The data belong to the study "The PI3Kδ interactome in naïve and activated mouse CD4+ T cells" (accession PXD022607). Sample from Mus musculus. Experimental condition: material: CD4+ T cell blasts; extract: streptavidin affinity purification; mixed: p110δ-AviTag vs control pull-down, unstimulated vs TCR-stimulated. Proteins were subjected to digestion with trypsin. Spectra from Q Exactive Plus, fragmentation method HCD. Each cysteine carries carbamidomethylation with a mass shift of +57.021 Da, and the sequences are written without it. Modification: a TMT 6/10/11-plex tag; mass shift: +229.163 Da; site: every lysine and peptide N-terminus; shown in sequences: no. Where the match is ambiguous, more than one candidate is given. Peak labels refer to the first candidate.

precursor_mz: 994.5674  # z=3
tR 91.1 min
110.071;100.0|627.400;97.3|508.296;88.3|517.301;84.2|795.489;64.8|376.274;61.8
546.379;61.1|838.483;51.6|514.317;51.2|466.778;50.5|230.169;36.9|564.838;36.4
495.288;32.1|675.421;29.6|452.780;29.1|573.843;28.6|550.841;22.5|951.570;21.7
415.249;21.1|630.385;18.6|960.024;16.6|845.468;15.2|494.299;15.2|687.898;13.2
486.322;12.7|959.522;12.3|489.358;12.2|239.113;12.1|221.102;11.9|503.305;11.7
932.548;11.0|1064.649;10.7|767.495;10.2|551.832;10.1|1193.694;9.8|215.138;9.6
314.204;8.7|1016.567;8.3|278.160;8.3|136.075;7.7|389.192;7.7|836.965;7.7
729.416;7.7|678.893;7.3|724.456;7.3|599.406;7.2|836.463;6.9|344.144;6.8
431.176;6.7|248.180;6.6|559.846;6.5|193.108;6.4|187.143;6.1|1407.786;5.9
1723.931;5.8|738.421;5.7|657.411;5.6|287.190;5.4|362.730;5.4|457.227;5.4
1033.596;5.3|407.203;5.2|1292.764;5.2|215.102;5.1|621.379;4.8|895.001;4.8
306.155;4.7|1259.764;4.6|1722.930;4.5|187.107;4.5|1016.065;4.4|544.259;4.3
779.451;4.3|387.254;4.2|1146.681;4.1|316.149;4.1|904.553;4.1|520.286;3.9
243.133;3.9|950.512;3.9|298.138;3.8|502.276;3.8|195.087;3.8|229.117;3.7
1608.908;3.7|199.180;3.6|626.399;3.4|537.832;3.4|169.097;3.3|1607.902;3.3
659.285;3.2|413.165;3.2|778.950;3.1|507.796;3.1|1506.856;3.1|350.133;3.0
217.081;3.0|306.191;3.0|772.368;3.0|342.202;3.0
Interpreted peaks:
ion	m/z
y1	376.274
y2	489.358
y3	546.379
y4	675.421
y5	838.483
y6	951.570
y7	1064.649
y8	1193.694
y9	1292.764
y10	1407.786
y11	1506.856
y12	1607.902
y13	1722.930
b1	287.190
b2	415.249
b3	514.317
b4	627.400
b5	724.456
b6	795.489
b7	932.548
b7++	466.778
b8	1033.596
b8++	517.301
b9	1146.681
b9++	573.843
b10	1259.764
b10++	630.385
b11++	687.898
b12++	738.421
b14++	845.468
b15++	895.001
b16++	959.522
b17++	1016.065
y4-H2O	657.411
b8-NH3	1016.567
b8-H2O++	508.296
b9-H2O++	564.838
b10-H2O++	621.379
b11-H2O++	678.893
b12-H2O++	729.416
b13-H2O++	778.950
b14-H2O++	836.463
b16-H2O++	950.512
a2	387.254
a3	486.322
a4	599.406
a6	767.495
a7	904.553
internal PA	169.097
internal VD-CO	187.107
internal TL-CO	187.143
internal VD	215.102
internal TL	215.138
internal N(deam)T	217.081
internal HT-H2O	221.102
internal LN(deam)	229.117
internal HT	239.113
internal EL	243.133
internal N(deam)TV-H2O	298.138
internal PAH	306.155
internal N(deam)TV	316.149
internal LLN(deam)	342.202
internal DVE	344.144
internal YEG	350.133
internal PAHT	407.203
internal N(deam)TVD	431.176
internal DVEL	457.227
internal PAHTL	520.286
Imm-H	110.071
Imm-Y	136.075
tag ion	230.169
b13-H2O++ iso1	779.451
b14-H2O++ iso1	836.965
b16++ iso1	960.024
y12 iso1	1608.908
y13 iso1	1723.931
Top hit: GQVLPAHTLLN(deam)TVDVELIYEGIK, probability 99%
Calculated monoisotopic mass: 2980.6891 Da; Matched intensity: 86%; Backbone bonds with an ion: 22 of 22; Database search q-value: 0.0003; Protein match: Acetyl-CoA carboxylase 1 (Acaca, Q5SWU9); Stretches of unproven order: none